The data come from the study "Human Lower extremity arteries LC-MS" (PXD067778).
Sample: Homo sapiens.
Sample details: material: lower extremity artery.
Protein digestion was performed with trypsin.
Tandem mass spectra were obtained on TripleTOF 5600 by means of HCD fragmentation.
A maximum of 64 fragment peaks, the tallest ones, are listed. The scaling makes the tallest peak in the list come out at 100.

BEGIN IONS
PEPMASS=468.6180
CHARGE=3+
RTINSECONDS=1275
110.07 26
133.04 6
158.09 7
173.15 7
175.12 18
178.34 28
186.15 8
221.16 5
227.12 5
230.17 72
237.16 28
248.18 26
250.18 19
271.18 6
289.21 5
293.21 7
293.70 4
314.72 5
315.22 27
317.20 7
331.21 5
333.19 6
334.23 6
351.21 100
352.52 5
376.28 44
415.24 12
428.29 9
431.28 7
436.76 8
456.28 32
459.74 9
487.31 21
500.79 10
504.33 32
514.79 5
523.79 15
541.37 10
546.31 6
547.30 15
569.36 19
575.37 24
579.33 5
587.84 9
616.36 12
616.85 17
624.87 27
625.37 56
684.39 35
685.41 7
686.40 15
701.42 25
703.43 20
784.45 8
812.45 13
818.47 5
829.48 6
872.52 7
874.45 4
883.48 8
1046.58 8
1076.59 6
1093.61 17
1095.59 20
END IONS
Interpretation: (+229.16)-SRIDQAQK(+229.16) - 99%
PTMs: a TMT 6/10/11-plex tag on the N-terminus and a TMT 6/10/11-plex tag on K8 | Chemical formula: C54[13C]8H108N16[15N]2O18 | Monoisotopic mass: 1402.8298 Da | Precursor error: +1.7 ppm | Backbone bonds with an ion: 7 of 7 | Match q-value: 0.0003 | From protein: Troponin T, fast skeletal muscle (TNNT3, P45378) | Taxon: Homo sapiens | Neutral mass: 1402.832 Da | Stretches of unproven order: none
Fragment matches: 230.17 (tag ion), 237.16 (b2(2+)), 289.21 (a1), 293.70 (b3(2+)), 317.20 (b1), 351.21 (b4(2+)), 376.28 (y1), 415.24 (b5(2+)), 456.28 (b2-17), 487.31 (y2-17), 504.33 (y2), 514.79 (b7(2+)), 569.36 (b3-17), 575.37 (y3), 684.39 (b4-17), 686.40 (y4-17), 701.42 (b4), 703.43 (y4), 812.45 (b5-17), 829.48 (b5), 883.48 (b6-17)